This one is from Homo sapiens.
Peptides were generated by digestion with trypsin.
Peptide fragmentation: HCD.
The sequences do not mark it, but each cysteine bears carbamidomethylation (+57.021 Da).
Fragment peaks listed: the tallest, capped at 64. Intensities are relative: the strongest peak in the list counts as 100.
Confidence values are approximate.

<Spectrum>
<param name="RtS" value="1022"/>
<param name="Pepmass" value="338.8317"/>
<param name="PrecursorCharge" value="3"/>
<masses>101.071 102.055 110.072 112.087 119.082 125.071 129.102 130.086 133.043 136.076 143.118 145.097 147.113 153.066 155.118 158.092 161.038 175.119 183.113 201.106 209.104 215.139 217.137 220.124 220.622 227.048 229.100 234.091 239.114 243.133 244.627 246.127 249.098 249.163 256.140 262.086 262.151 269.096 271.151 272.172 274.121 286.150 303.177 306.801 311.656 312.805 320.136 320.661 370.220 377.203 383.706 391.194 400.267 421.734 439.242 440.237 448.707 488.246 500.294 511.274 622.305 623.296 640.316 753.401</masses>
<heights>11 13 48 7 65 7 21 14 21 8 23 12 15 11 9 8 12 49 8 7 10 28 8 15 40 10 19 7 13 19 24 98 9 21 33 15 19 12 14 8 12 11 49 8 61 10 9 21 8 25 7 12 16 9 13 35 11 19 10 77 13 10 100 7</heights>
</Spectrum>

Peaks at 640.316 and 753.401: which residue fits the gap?
The two peaks differ by 113.085; this matches leucine or isoleucine (L/I), residue mass 113.084.

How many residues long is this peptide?
8 amino acid residues.

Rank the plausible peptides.
TCIEAHQR (0.99)

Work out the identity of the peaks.
175.119: y1+; 303.177: y2+; 440.237: y3+; 220.622: y3++; 511.274: y4+; 256.140: y4++; 640.316: y5+; 320.661: y5++; 753.401: y6+; 377.203: y6++; 262.086: b2+; 158.092: y1-NH3+; 286.150: y2-NH3+; 622.305: y5-H2O+; 623.296: y5-NH3+; 311.656: y5-H2O++; 448.707: y7-NH3++; 234.091: a2+; 209.104: internal-AH; 215.139: internal-IE-CO; 243.133: internal-IE; 246.127: internal-CI-CO; 274.121: internal-CI; 101.071: immonium Q; 102.055: immonium E; 110.072: immonium H; 112.087: immonium R-NH3; 133.043: immonium C(cam)

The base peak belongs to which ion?
Ion y5+ is the peak at m/z 640.316: the last 5 residues (EAHQR), charge 1+.

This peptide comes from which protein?
E3 ubiquitin-protein ligase TRIM33 (TRIM33, Q9UPN9), residues 240 to 247.

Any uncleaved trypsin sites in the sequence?
There are none.